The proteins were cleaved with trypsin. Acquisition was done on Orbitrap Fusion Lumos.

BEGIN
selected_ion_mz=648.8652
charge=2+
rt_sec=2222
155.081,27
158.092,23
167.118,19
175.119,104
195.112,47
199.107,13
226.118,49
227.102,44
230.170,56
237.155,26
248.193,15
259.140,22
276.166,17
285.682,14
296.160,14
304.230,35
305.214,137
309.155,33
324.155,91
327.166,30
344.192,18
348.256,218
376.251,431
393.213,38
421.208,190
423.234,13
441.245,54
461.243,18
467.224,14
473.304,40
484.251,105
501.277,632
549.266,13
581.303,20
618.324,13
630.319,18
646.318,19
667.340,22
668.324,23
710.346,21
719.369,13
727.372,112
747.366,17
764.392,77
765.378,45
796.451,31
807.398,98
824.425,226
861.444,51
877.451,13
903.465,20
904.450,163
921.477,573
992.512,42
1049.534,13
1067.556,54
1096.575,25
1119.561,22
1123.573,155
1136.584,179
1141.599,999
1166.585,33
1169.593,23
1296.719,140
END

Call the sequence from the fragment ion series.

Precursor at m/z 648.8652 and 2+, hence neutral mass 1295.716 Da.

From a start of water plus a proton (19.018), the y ions read from the C-terminal end:
y1 175.119: +156.101 = R
y2 276.166: +101.047 = T
y? 501.277: +225.111 = tentatively P + Q, order unknown
y? 630.319: +129.042 = E
y? 727.372: +97.053 = P
y? 824.425: +97.053 = P
y? 921.477: +97.052 = P
Delta mass, final y ion to intact peptide (MH+): 375.25 = A with the terminal +304.21

The b series goes from the N-terminus, and its starting value is a proton (1.007):
b1 376.251: +375.244 = A with the terminal +304.21
b2 473.304: +97.053 = P
b? 796.451: +323.147 = tentatively H + W, order unknown

From these steps alone: (tmtpro)-APPPE[225.111]TR.

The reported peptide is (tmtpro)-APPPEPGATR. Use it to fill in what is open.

The gap of 225.111 is PGA, calculated 225.111.
Calculated mass 1295.716 Da; observed 1295.716 Da.

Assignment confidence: 99%
Fragment ions: y5 (501.277), y9 (921.477), b1 (376.251), y8 (824.425), a1 (348.256), int. PPPE (421.208), y9-NH3 (904.450), precursor (1296.719), intact tag (305.214), y7 (727.372), y5-NH3 (484.251), y1 (175.119), y8-NH3 (807.398), int. PPE (324.155), int. PGA (226.118), int. PP (195.112), int. PE (227.102), b2 (473.304), b5 (796.451), int. PGAT (327.166), int. PG (155.081), y1-NH3 (158.092), y2-NH3 (259.140), y7-NH3 (710.346), y9-H2O (903.465), int. PP-CO (167.118), y6 (630.319), y9++ (461.243), y2 (276.166), int. PPEPGA (549.266), int. PE-CO (199.107)